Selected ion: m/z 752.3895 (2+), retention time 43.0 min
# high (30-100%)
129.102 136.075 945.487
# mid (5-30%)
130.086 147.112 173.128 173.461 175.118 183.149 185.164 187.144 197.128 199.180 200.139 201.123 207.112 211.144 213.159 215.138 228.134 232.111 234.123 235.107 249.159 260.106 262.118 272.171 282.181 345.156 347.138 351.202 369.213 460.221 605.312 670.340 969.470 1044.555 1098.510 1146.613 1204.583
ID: ISVC(+57.02)VPSGVTEVEK
ID confidence: 0.90
Next best: nothing close
Elemental formula: C64H110N16O23S
Calculated mass: 1502.7650 Da
Matched intensity: 45%
Cleavages seen: 6 of 13
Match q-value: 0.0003
Stretches of unproven order: I1-S2, P6-V9, T10-E13
Fragment annotation: y_1-H2O = 129.102, y_1-NH3 = 130.086, y_1 = 147.112, a_2 = 173.128, b_2 = 201.123, b_3-H2O = 282.181, internal SVC(+57.02) = 347.138, b_4 = 460.221, y_5 = 605.312, y_9 = 945.487, y_10 = 1044.555, y_11 = 1204.583

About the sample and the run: Cecal microbial cells incubated anaerobically at 37 °C in 10-fold diluted Gifu medium with 4 g/l inulin or U-13C-inulin; proteins trypsin-digested; label-free DDA LC-MS/MS on Orbitrap Fusion. For digestion, trypsin was used. MS2 spectra: HCD, acquired on Orbitrap Fusion.